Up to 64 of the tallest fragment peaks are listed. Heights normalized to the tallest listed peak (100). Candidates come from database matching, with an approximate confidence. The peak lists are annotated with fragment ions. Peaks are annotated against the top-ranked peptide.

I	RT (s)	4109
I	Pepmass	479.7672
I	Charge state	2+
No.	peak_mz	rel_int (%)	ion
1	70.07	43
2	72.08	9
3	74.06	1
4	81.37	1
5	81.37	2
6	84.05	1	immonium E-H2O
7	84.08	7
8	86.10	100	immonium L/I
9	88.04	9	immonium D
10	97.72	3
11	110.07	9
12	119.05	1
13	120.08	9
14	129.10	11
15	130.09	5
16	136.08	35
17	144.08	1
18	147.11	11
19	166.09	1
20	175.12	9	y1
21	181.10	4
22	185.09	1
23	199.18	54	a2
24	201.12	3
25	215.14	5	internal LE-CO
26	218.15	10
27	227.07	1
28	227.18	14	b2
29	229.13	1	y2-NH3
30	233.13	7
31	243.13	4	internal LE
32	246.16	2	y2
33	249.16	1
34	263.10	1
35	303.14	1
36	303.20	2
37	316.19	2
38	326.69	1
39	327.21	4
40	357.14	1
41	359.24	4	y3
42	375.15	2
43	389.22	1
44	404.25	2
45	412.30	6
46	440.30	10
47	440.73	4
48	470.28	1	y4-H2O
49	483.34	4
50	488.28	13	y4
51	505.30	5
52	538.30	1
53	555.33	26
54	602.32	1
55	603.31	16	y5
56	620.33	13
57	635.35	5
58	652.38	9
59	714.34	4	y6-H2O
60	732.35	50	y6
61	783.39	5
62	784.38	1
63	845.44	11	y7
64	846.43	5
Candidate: LLEDELAR - confident, 99%
Chemical formula: C41H71N11O15 | Calculated mass: 957.5131 Da | Error: +7.0 ppm | Share of listed intensity explained: 51% | Order not fixed by the main ion series: none

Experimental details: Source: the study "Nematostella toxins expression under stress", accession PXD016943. The sample material stems from Nematostella vectensis. Experimental condition: material: whole polyps (3 females pooled); strain: North Carolina population; treatment: control (20 °C, normal conditions). The proteins underwent trypsin digestion. Instrument: Q Exactive (fragmentation by HCD).